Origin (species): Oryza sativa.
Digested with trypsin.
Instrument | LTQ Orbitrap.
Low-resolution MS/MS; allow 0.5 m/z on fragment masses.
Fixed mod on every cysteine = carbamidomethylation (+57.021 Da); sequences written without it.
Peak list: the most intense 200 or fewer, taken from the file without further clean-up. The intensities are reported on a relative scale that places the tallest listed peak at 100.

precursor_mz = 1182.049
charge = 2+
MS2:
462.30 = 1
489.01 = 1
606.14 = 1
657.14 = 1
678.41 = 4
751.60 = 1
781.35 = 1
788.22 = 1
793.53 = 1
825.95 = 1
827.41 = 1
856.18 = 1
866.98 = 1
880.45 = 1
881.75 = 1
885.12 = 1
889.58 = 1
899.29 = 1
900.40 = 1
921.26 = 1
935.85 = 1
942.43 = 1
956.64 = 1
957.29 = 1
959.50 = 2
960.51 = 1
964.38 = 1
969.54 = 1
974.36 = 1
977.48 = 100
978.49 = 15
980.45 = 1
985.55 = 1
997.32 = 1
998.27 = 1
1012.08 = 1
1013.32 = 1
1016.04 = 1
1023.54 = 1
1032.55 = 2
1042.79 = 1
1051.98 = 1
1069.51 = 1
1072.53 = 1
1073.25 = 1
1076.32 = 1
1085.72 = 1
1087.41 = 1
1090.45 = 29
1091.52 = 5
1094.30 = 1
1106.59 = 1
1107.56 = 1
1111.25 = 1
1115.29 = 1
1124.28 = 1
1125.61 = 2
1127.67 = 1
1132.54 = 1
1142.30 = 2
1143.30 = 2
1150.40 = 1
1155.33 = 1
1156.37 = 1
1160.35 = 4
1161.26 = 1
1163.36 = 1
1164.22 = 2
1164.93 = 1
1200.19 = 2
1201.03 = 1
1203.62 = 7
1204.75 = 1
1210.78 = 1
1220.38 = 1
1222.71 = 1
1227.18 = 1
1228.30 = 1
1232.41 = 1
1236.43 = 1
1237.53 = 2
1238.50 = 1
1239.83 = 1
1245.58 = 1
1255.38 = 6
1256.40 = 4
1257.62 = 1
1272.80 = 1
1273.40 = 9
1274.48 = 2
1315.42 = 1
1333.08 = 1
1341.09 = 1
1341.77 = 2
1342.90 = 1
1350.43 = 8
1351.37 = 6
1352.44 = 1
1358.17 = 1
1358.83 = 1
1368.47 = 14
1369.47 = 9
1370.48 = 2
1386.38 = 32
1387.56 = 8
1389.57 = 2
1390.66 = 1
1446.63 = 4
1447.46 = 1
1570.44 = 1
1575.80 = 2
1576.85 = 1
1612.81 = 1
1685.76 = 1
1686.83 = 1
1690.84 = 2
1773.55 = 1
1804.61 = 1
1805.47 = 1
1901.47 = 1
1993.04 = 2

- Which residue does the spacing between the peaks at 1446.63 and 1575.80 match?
  Here the gap is 129.17, a match for glutamate (E) with its residue mass of 129.04.

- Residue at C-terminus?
  Arginine [R].

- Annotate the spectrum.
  [(678.41, "y(5)"), (977.48, "y(8) +PSD"), (1090.45, "y(9) +L"), (1203.62, "y(10) +L"), (1446.63, "y(12) +GW"), (1575.80, "y(13) +E"), (1160.35, "b(10)"), (1273.40, "b(11) +L"), (1386.38, "b(12) +L"), (959.50, "y(8)-H2O"), (1142.30, "b(10)-H2O"), (1255.38, "b(11)-H2O"), (1368.47, "b(12)-H2O"), (960.51, "y(8)-H2O isotope"), (978.49, "y(8) isotope"), (1091.52, "y(9) isotope"), (1143.30, "b(10)-H2O isotope"), (1161.26, "b(10) isotope"), (1204.75, "y(10) isotope"), (1274.48, "b(11) isotope"), (1369.47, "b(12)-H2O isotope"), (1387.56, "b(12) isotope"), (1447.46, "y(12) isotope"), (1576.85, "y(13) isotope")]

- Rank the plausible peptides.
  IWASTNDEGWLLPSDSETWR, 0.99

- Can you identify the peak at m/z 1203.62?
  m/z: 1203.62 | Ion: y(10) | Description: the last 10 residues (LLPSDSETWR), charge 1+

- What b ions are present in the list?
  b10, b11 and b12.

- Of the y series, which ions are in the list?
  y5, y8, y9, y10, y12 and y13.

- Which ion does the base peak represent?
  The ion observed at m/z 977.48 is y(8). It represents the last 8 residues (PSDSETWR), charge 1+.